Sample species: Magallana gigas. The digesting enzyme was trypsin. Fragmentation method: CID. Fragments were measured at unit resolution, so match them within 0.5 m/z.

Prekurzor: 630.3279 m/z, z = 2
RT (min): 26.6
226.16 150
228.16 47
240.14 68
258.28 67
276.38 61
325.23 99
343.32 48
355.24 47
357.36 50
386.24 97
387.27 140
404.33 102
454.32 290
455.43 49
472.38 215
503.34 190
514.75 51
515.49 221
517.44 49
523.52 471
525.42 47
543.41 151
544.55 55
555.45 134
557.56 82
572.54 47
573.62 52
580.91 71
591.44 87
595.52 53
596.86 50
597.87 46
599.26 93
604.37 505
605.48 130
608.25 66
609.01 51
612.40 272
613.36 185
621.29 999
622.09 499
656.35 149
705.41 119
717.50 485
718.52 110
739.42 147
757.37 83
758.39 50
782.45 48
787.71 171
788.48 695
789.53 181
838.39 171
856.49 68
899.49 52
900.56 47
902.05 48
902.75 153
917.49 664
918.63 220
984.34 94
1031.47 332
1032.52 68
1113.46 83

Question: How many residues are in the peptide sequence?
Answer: Length: 11 residues.

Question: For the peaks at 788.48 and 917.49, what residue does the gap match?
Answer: The observed gap, 129.01, agrees with the residue mass of glutamate (E), 129.04.

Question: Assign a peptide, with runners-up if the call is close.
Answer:
#1 [Acetyl]-GDKEALTVQEK [99%]

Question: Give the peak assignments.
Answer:
621.29,precursor-H2O^2
788.48,y(7)
917.49,y(8)
604.37,y(5)
717.50,y(6)
523.52,y(9)^2
454.32,b(4)-H2O
918.63,y(8) 13C
472.38,b(4)
503.34,y(4)
789.53,y(7) 13C
838.39,b(8)-H2O
543.41,b(5)
656.35,b(6)
739.42,b(7)-H2O
387.27,y(3)-NH3
605.48,y(5) 13C
718.52,y(6) 13C
404.33,y(3)
325.23,b(3)-H2O
386.24,y(3)-H2O
757.37,b(7)
1113.46,b(10)
557.56,b(10)^2
580.91,y(10)^2
856.49,b(8)
258.28,y(2)-H2O
544.55,b(5) 13C
899.49,y(8)-H2O
758.39,b(7) 13C
455.43,b(4)-H2O 13C
343.32,b(3)
525.42,b(5)-H2O

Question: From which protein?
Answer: XK-related protein (CGI_10026220, K1QE53), residues 2 to 12 (not unique: other genes encoding it, 1).

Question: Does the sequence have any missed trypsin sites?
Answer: Yes: after K3 (1 in all).

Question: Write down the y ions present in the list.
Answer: y3, y4, y5, y6, y7, y8, y9 and y10.

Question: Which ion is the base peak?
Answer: The ion precursor-H2O^2 gives the peak at m/z 621.29; it corresponds to the whole peptide after loss of water.